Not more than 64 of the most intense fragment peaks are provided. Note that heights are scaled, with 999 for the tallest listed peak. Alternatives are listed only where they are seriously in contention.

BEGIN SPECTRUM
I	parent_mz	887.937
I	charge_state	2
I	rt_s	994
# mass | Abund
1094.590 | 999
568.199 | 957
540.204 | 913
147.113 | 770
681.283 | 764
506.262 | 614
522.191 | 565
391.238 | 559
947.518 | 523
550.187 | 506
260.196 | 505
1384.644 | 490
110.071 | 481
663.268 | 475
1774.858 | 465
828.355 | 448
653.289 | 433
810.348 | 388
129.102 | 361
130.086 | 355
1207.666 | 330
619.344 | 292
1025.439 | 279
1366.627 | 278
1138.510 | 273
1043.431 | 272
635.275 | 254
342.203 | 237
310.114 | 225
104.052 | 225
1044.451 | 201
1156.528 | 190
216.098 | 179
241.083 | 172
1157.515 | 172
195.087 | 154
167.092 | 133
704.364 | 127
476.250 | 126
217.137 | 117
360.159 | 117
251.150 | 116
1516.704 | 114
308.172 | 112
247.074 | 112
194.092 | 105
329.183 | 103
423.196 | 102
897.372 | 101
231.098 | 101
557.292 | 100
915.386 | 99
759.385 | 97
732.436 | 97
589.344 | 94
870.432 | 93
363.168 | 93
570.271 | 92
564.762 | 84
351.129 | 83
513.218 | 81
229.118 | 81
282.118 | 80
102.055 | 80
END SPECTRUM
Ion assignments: 102.055 = a1+, 104.052 = immonium M, 110.071 = immonium H, 129.102 = y1-H2O+, 130.086 = y1-NH3+, 147.113 = y1+, 167.092 = internal GH-CO, 195.087 = internal GH, 216.098 = internal SQ, 229.118 = internal LD, 231.098 = a2+, 241.083 = b2-H2O+, 247.074 = internal DM, 251.150 = internal HL, 260.196 = y2+, 308.172 = internal GHL, 310.114 = internal DGH, 329.183 = internal SQL, 342.203 = internal LLD, 360.159 = internal LDM, 363.168 = internal FSQ, 391.238 = y3+, 423.196 = internal DGHL, 476.250 = internal LFSQ, 506.262 = y4+, 513.218 = b9-H2O++, 540.204 = a5+, 550.187 = b5-H2O+, 568.199 = b5+, 619.344 = y5+, 653.289 = a6+, 663.268 = b6-H2O+, 681.283 = b6+, 732.436 = y6+, 810.348 = b7-H2O+, 828.355 = b7+, 897.372 = b8-H2O+, 915.386 = b8+, 947.518 = y8+, 1025.439 = b9-H2O+, 1043.431 = b9+, 1094.590 = y9+, 1138.510 = b10-H2O+, 1156.528 = b10+, 1207.666 = y10+, 1366.627 = b12-H2O+, 1384.644 = b12+, 1774.858 = prec+
Ranked matches:
1) EEDGHLFSQLLDMLK (secure, 99%)
Modified residues: none
Elemental formula: C78H123N19O26S
Share of listed intensity explained: 87%
Bond coverage: 10 of 14
Precursor neutral mass: 1773.859 Da
Order not fixed by the main ion series: E1-H5

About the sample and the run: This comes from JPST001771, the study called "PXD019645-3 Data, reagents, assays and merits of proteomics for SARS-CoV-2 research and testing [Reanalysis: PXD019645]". The sample: material: cells. The protease here was trypsin. Mass spectrometer used: Orbitrap Fusion Lumos.